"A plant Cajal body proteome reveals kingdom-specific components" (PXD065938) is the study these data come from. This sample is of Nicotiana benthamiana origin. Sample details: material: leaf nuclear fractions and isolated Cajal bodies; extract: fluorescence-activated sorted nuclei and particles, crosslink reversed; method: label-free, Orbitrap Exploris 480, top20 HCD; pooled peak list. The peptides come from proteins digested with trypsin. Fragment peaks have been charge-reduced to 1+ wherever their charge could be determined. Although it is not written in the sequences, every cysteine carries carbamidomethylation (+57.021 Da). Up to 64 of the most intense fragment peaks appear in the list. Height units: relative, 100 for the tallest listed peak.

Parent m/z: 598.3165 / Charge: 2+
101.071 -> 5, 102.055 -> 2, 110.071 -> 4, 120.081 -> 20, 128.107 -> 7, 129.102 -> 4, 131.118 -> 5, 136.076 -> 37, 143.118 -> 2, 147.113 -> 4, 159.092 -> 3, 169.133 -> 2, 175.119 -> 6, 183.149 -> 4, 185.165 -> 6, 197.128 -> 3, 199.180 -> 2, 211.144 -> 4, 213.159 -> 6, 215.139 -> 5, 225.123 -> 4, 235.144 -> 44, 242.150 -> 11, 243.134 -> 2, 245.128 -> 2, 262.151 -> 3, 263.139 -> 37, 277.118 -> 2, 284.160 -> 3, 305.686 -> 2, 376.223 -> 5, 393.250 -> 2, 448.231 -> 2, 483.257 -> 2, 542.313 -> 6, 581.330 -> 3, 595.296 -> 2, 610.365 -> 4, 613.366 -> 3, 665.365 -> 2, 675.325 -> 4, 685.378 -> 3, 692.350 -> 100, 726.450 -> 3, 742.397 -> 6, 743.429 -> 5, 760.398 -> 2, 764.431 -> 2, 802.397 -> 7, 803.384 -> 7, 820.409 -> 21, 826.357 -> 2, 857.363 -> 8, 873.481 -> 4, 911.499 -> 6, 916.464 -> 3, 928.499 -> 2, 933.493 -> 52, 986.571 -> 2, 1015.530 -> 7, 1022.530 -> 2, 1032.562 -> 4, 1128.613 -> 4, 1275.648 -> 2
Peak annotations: 101.07 -> Q immonium, 120.08 -> F immonium, 136.08 -> Y immonium, 159.09 -> W immonium, 175.12 -> y1, 185.17 -> internal VL-CO, 213.16 -> internal VL, 235.14 -> a2, 242.15 -> internal LQ, 245.13 -> b2-H2O, 262.15 -> y2, 263.14 -> b2, 376.22 -> b3, 448.23 -> y3, 595.30 -> y4, 675.33 -> y5-NH3, 692.35 -> y5, 802.40 -> y6-H2O, 803.38 -> y6-NH3, 820.41 -> y6, 916.46 -> b7-H2O, 933.49 -> y7, 1015.53 -> y8-NH3, 1032.56 -> y8
Proposed peptide: YVLQPFWSR
Match probability: 99%
Modifications: none
Formula: C59H82N14O13
Precursor mass error: -0.1 ppm
Explained intensity: 75%
Backbone bonds with an ion: 8 of 8
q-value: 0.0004
Observed mass: 1194.618 Da
Residues the ladder does not order: none